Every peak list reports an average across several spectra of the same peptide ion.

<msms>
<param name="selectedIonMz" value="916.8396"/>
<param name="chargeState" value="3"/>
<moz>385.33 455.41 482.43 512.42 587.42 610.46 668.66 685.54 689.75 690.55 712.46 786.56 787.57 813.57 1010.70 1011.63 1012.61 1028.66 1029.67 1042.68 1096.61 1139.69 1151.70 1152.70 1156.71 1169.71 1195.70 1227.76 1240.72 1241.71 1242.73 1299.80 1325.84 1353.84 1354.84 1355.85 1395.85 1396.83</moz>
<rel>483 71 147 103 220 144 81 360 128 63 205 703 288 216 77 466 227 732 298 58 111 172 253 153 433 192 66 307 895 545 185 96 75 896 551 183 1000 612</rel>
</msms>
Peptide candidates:
#1 TSLVQFHVVSAALPAAQLETVSNPLR, strong
Mods: none | Chemical formula: C123H202N34O37 | Share of listed intensity explained: 86% | Cleavages seen: 11 of 25
Identified fragments: {"385.33": "y3 +PLR", "685.54": "y6 +VSN", "786.56": "y7 +T", "1028.66": "y9 +LE", "1156.71": "y10 +Q", "1227.76": "y11 +A", "1395.85": "y13 +PA", "813.57": "b7", "1011.63": "b9 +VV", "1169.71": "b11 +SA", "1240.72": "b12 +A", "1353.84": "b13 +L", "482.43": "y4-NH3", "1010.70": "y9-H2O", "1139.69": "y10-NH3", "512.42": "b5-NH3", "1151.70": "b11-H2O", "668.66": "b13-H2O++", "1325.84": "a13", "787.57": "y7 iso1", "1012.61": "b9 iso1", "1029.67": "y9 iso1", "1241.71": "b12 iso1", "1354.84": "b13 iso1", "1396.83": "y13 iso1"}

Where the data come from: Taxonomy: Zea mays. Peptide fragmentation: HCD. Fragment tolerance: 0.5 m/z.